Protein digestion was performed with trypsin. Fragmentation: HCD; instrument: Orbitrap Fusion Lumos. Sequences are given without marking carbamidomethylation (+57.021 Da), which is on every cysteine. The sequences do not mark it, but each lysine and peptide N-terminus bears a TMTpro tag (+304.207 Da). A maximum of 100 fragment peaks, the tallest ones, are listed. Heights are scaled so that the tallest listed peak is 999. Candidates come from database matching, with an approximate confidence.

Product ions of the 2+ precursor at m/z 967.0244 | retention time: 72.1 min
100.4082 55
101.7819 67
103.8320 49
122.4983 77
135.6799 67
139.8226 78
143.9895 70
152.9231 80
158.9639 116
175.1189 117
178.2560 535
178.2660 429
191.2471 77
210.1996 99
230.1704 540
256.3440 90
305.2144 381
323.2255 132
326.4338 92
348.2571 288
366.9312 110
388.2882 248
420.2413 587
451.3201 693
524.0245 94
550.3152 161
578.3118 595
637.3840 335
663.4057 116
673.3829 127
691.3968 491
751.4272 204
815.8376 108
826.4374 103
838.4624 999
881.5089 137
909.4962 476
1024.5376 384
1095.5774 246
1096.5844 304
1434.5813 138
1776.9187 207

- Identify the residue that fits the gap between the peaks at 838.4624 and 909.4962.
  The step is 71.0338; alanine (A) has residue mass 71.0371 and matches it.

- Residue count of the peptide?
  The peptide is 12 residues long.

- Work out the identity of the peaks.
  y1 +K 451.3201 | y3 +GE 637.3840 | y4 +N 751.4272 | y6 +WS 1024.5376 | b1 +D 420.2413 | b3 +GT 578.3118 | b4 +L 691.3968 | b5 +F 838.4624 | b6 +A 909.4962 | b7 +W 1095.5774 | b4-H2O 673.3829 | a3 550.3152 | a6 881.5089 | cleaved tag 305.2144 | b7 13C 1096.5844

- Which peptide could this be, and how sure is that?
  DGTLFAWSNGEK 0.99